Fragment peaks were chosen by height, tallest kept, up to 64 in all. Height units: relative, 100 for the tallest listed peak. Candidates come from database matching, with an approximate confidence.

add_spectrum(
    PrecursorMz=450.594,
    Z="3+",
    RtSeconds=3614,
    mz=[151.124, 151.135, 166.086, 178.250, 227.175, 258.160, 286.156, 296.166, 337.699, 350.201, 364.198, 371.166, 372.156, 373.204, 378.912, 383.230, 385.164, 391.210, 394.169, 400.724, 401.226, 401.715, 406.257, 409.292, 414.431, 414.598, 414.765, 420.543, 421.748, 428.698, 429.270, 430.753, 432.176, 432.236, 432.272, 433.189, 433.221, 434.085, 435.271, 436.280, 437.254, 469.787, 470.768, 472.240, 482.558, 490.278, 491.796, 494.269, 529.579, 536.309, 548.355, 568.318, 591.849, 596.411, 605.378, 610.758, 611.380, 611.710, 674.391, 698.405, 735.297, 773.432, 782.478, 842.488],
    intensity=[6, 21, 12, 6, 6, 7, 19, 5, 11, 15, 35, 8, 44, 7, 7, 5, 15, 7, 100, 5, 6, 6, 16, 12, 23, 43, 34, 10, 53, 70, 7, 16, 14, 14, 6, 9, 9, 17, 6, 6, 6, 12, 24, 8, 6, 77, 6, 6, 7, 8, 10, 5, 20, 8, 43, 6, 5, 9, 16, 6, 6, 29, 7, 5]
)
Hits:
* RYAVPSAGLRLF (99%)
Elemental formula: C63H100N18O15 | Protein match: DNA-dependent protein kinase catalytic subunit (PRKDC, P78527) | Protein positions: 264-275 | Protein's organism: Homo sapiens | Precursor neutral mass: 1348.760 Da
Marked peaks: 166.086 [y1], 364.198 [b7-H2O 2+], 373.204 [b7 2+], 391.210 [b3], 401.715 [b8 2+], 421.748 [y8-H2O 2+], 430.753 [y8 2+], 435.271 [y3], 490.278 [b4], 536.309 [b10 2+], 548.355 [y4], 605.378 [y5], 842.488 [y8-H2O]

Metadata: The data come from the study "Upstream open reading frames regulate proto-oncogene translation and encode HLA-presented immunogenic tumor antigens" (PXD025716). Organism(s): Homo sapiens. Immunopeptidome study searching for HLA class I ligands derived from upstream open reading frames (uORFs) in malignant and benign tissues to find tumor-associated antigens. This deposit holds only benign CD34-enriched hematopoietic progenitor cells from five donors, each measured in 3 to 5 technical replicate injections. Protease digestion: not performed. The fragments were produced by CID.